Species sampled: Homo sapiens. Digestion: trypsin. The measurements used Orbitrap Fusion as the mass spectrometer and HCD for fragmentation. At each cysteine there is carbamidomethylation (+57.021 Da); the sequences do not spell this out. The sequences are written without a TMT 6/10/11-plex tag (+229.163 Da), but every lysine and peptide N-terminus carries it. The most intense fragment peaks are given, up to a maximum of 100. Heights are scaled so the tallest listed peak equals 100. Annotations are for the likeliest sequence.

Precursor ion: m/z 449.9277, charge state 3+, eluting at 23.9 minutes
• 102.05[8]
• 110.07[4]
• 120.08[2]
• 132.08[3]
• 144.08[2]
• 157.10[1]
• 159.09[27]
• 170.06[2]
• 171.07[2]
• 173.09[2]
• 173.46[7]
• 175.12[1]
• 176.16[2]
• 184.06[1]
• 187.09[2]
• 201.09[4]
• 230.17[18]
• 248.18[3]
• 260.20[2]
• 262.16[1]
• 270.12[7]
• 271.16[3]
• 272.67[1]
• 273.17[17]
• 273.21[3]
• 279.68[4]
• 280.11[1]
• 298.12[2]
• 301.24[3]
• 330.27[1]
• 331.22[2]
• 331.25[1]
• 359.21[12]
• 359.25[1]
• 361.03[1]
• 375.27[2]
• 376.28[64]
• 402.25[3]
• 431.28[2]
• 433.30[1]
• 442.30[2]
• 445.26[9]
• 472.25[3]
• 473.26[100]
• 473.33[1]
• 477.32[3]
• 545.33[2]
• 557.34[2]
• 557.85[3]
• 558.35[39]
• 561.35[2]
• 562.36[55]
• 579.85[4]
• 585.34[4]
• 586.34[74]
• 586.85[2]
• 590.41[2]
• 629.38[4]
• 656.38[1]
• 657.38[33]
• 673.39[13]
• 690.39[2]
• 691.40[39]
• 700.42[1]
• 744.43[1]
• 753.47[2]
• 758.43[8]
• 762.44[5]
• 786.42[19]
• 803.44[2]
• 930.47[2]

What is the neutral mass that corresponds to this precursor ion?
1346.761 Da [(m/z − 1.00728) × 3].

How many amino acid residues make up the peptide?
Length: 7 residues.

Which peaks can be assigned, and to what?
y1 at 376.28 | y2 at 562.36 | y3 at 691.40 | y4 at 762.44 | b1 at 359.21 | b2 at 473.26 | b3 at 586.34 | b4 at 657.38 | b5 at 786.42 | y1-NH3 at 359.25 | y2-NH3 at 545.33 | y2-NH3²⁺ at 273.17 | y3-H2O at 673.39 | y4-H2O at 744.43 | a1 at 331.22 | a2 at 445.26 | a3 at 558.35 | a4 at 629.38 | a5 at 758.43 | int. AE-CO at 173.09 | int. AE at 201.09 | imm. E at 102.05 | imm. W at 159.09 | tag ion at 230.17

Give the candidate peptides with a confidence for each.
ENIAEWK
ID confidence: 0.99